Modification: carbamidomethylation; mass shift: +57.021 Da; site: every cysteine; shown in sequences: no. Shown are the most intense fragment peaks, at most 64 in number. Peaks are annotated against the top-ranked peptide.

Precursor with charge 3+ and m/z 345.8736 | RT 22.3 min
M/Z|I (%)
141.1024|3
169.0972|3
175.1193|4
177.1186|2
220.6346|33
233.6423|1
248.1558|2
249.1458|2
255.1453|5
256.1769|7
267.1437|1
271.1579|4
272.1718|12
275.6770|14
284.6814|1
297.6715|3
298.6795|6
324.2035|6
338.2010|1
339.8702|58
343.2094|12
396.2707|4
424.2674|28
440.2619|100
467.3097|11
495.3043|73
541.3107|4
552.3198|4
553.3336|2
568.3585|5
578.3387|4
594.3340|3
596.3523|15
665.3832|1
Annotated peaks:
* 175.12 = y1
* 272.17 = y2
* 343.21 = y3
* 440.26 = y4
* 220.63 = y4++
* 541.31 = y5
* 271.16 = y5++
* 256.18 = b2
* 177.12 = b3++
* 424.27 = b4
* 495.30 = b5
* 248.16 = b5++
* 596.35 = b6
* 298.68 = b6++
* 255.15 = y2-NH3
* 594.33 = y6-H2O
* 297.67 = y6-H2O++
* 578.34 = b6-H2O
* 338.20 = b7-H2O++
* 396.27 = a4
* 467.31 = a5
* 568.36 = a6
* 339.87 = parent-H2O+++
* 141.10 = int. PA-CO
* 169.10 = int. PA
ID: RVPAATPAPR
P(correct): 99%
PTMs: none | Molecular formula: C45H78N16O12 | Monoisotopic mass: 1034.5985 Da | Precursor mass error: +0.4 ppm | Explained intensity: 93% | Cleavages seen: 8 of 9 | Source protein: CMT1A duplicated region transcript 15 protein (CDRT15, Q96T59) | Precursor neutral mass: 1034.599 Da

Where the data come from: The sample comes from Homo sapiens. Proteins were proteolysed with trypsin. The spectra were recorded with HCD fragmentation.